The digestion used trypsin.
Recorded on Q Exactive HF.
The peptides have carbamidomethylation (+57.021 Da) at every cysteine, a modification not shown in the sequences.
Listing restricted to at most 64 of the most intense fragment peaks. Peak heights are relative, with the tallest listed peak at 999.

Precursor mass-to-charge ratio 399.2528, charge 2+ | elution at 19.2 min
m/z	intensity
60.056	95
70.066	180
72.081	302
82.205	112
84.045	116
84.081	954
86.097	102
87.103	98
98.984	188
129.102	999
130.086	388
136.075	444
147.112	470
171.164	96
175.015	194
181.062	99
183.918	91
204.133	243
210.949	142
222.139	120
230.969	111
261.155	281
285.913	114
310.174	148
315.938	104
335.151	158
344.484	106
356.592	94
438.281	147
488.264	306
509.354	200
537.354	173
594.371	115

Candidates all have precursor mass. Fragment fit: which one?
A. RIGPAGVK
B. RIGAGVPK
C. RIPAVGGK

C.

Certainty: secure
Fragment annotation: y1-H2O at 129.102; K-NH3 immonium at 84.081; y1 at 147.112; y1-NH3 at 130.086; V immonium at 72.081; y3 at 261.155; y2 at 204.133; a5 at 509.354; P immonium at 70.066; b5 at 537.354; b4 at 438.281; b6 at 594.371; L/I immonium at 86.097